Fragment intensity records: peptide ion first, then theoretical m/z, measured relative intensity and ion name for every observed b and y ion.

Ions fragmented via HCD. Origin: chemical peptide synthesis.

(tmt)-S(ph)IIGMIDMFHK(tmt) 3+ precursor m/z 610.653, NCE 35
257.171 | 939 (y2++)
330.705 | 300 (y3++)
376.276 | 879 (y1)
396.225 | 250 (y4++)
397.169 | 110 (b1)
453.739 | 110 (y5++)
510.281 | 60 (y6++)
513.335 | 999 (y2)
575.801 | 20 (y7++)
604.312 | 60 (y8++)
623.337 | 170 (b3)
660.403 | 360 (y3)
660.854 | 50 (y9++)
680.358 | 240 (b4)
717.396 | 30 (y10++)
727.842 | 20 (b10++)
791.444 | 110 (y4)
811.399 | 290 (b5)
906.471 | 170 (y5)
924.483 | 30 (b6)
1019.555 | 30 (y6)
1039.510 | 270 (b7)
1170.550 | 60 (b8)
1317.619 | 20 (b9)

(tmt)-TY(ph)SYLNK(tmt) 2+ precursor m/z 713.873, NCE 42
331.218 | 599 (b1)
376.276 | 999 (y1)
490.319 | 779 (y2)
574.248 | 230 (b2)
603.403 | 460 (y3)
661.280 | 360 (b3)
766.466 | 180 (y4)
824.343 | 420 (b4)
853.498 | 220 (y5)
937.427 | 250 (b5)
1051.470 | 210 (b6)
1096.528 | 60 (y6)

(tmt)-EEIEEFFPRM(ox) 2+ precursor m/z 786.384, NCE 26
359.213 | 360 (b1)
419.207 | 120 (y3)
488.255 | 450 (b2)
566.276 | 110 (y4)
601.339 | 260 (b3)
703.861 | 679 (b9++)
713.344 | 979 (y5)
730.382 | 629 (b4)
842.387 | 270 (y6)
859.425 | 829 (b5)
971.429 | 170 (y7)
1006.493 | 569 (b6)
1084.513 | 240 (y8)
1153.562 | 999 (b7)
1213.556 | 200 (y9)

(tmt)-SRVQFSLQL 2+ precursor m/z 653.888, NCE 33
132.102 | 20 (y1)
260.160 | 110 (y2)
317.202 | 10 (b1)
350.719 | 30 (b4++)
373.245 | 20 (y3)
424.253 | 40 (b5++)
467.769 | 150 (b6++)
473.303 | 30 (b2)
524.311 | 260 (b7++)
572.372 | 20 (b3)
588.340 | 999 (b8++)
700.430 | 30 (b4)
847.499 | 20 (b5)
934.531 | 40 (b6)
1047.615 | 100 (b7)
1175.673 | 10 (b8)

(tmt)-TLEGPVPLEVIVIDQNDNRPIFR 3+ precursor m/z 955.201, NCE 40
175.119 | 340 (y1)
322.187 | 70 (y2)
331.218 | 380 (b1)
344.716 | 20 (y5++)
401.738 | 360 (y6++)
435.271 | 20 (y3)
444.302 | 230 (b2)
459.251 | 20 (y7++)
532.324 | 400 (y4)
573.345 | 380 (b3)
580.302 | 250 (y9++)
630.366 | 609 (b4)
637.815 | 10 (y10++)
688.425 | 30 (y5)
694.357 | 20 (y11++)
727.419 | 140 (b5)
743.892 | 20 (y12++)
800.434 | 20 (y13++)
802.468 | 170 (y6)
826.487 | 999 (b6)
849.968 | 30 (y14++)
914.489 | 10 (y15++)
917.495 | 20 (y7)
923.540 | 10 (b7)
1019.558 | 80 (y17++)
1036.624 | 70 (b8)
1146.129 | 50 (y20++)
1159.597 | 60 (y9)
1165.667 | 150 (b9)
1210.650 | 10 (y21++)
1264.735 | 50 (b10)
1274.624 | 20 (y10)
1345.242 | 10 (b22++)
1377.819 | 20 (b11)
1387.708 | 20 (y11)
1486.776 | 10 (y12)
1599.860 | 10 (y13)

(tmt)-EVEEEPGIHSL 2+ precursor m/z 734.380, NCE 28
110.071 | 629 (immonium H)
219.134 | 30 (y2)
356.193 | 769 (y3)
359.213 | 80 (b1)
458.281 | 60 (b2)
469.277 | 30 (y4)
587.324 | 110 (b3)
623.351 | 450 (y6)
625.317 | 999 (b9++)
668.833 | 589 (b10++)
716.366 | 300 (b4)
752.394 | 30 (y7)
845.409 | 719 (b5)
942.462 | 20 (b6)
999.483 | 280 (b7)
1010.479 | 20 (y9)
1112.567 | 679 (b8)

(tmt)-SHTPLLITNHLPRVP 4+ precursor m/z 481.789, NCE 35
116.071 | 40 (y1)
227.634 | 200 (b2++)
278.158 | 120 (b3++)
317.202 | 80 (b1)
359.722 | 40 (y6++)
371.240 | 60 (y3)
383.226 | 140 (b5++)
439.768 | 120 (b6++)
454.261 | 410 (b2)
467.267 | 50 (y8++)
468.293 | 999 (y4)
496.311 | 30 (b7++)
523.809 | 70 (y9++)
555.309 | 130 (b3)
580.351 | 120 (y10++)
581.377 | 250 (y5)
636.893 | 60 (y11++)
672.385 | 60 (b10++)
685.419 | 70 (y12++)
718.436 | 110 (y6)
765.446 | 30 (b5)
832.479 | 40 (y7)
933.526 | 110 (y8)
1046.611 | 50 (y9)
1159.695 | 40 (y10)
1206.704 | 30 (b9)

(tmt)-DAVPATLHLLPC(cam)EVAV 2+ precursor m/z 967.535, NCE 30
345.197 | 80 (b1)
416.234 | 130 (b2)
417.234 | 20 (y4)
515.303 | 529 (b3)
517.795 | 999 (b8++)
574.337 | 969 (b9++)
577.265 | 10 (y5)
630.879 | 739 (b10++)
674.318 | 699 (y6)
679.406 | 30 (b11++)
683.393 | 60 (b5)
759.421 | 80 (b12++)
759.921 | 40 (y14++)
784.440 | 130 (b6)
787.402 | 130 (y7)
823.942 | 350 (b13++)
873.477 | 450 (b14++)
897.524 | 320 (b7)
900.486 | 20 (y8)
908.995 | 320 (b15++)
1034.583 | 260 (b8)
1037.545 | 50 (y9)
1147.667 | 320 (b9)
1260.751 | 519 (b10)
1419.766 | 60 (y13)
1589.872 | 10 (y15)

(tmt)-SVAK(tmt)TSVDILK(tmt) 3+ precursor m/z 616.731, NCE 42
317.202 | 260 (b1)
376.276 | 420 (y1)
416.271 | 170 (b2)
422.786 | 100 (b4++)
473.310 | 60 (b5++)
487.308 | 160 (b3)
489.360 | 250 (y2)
516.826 | 170 (b6++)
566.361 | 60 (b7++)
602.444 | 310 (y3)
623.874 | 999 (b8++)
680.416 | 100 (b9++)
681.442 | 60 (y8++)
716.961 | 60 (y9++)
717.471 | 200 (y4)
736.958 | 50 (b10++)
766.495 | 30 (y10++)
816.539 | 70 (y5)
844.566 | 20 (b4)
903.571 | 100 (y6)
945.613 | 20 (b5)
1004.619 | 110 (y7)
1032.645 | 10 (b6)
1246.741 | 70 (b8)

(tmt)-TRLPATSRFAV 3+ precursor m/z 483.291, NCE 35
118.086 | 261 (y1)
189.123 | 174 (y2)
244.163 | 999 (b2++)
300.705 | 130 (b3++)
331.218 | 43 (b1)
384.750 | 87 (b5++)
424.735 | 130 (y8++)
435.274 | 217 (b6++)
478.790 | 130 (b7++)
579.325 | 217 (y5)
680.373 | 521 (y6)
751.410 | 348 (y7)
848.462 | 608 (y8)
961.547 | 87 (y9)